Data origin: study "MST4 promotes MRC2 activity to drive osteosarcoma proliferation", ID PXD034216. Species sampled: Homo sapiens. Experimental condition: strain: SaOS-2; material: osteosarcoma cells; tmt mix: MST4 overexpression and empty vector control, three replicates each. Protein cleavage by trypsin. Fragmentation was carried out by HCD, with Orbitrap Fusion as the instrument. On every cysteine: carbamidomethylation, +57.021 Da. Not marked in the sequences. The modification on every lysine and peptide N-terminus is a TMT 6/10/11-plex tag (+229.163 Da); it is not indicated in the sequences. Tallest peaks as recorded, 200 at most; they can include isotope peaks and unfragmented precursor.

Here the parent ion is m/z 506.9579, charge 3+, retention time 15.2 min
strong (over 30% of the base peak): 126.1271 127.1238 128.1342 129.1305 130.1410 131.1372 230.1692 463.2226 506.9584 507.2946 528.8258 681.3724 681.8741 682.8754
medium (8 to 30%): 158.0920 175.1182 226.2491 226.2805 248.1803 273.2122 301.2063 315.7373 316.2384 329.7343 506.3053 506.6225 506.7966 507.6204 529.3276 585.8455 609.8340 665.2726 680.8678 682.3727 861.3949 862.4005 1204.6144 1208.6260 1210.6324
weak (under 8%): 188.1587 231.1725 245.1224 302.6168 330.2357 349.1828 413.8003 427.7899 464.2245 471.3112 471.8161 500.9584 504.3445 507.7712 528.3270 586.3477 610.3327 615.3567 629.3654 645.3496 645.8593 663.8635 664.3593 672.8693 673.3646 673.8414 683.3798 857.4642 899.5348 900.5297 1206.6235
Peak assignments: reporter = 126.13, reporter = 127.12, reporter = 128.13, reporter = 129.13, reporter = 130.14, reporter = 131.14, y1-NH3 = 158.09, y1 = 175.12, whole tag = 230.17, whole tag isotope = 231.17, y2-NH3 = 245.12, a1 = 273.21, b1 = 301.21, b2++ = 329.73, b2++ isotope = 330.24, y3 = 349.18, b4++ = 427.79, y4 = 463.22, y4 isotope = 464.22, b5++ = 471.31, b5++ isotope = 471.82, p-H2O+++ = 500.96, p+++ = 506.96, p+++ isotope = 507.29, b6++ = 528.83, b6++ isotope = 529.33, b7++ = 585.85, b7++ isotope = 586.35, y9++ = 609.83, y9++ isotope = 610.33, b8++ = 629.37, b9-H2O++ = 663.86, b9-NH3++ = 664.36, y6 = 665.27, b9++ = 672.87, b9++ isotope = 673.36, y8 = 861.39, y8 isotope = 862.40
Rank 1: AKPVSDNSSR
Certainty: near certain
Alternatives: none close
Mods: only the fixed ones | Formula: C58[13C]8H113N17[15N]2O21 | Theoretical neutral mass: 1517.8567 Da | Error: -3.2 ppm | Share of listed intensity explained: 73% | Bond coverage: 8 of 9 | Protein: E3 ubiquitin-protein ligase TTC3 (TTC3, P53804) | Taxon: Homo sapiens | Measured neutral mass: 1517.852 Da | Residues the ladder does not order: P3-V4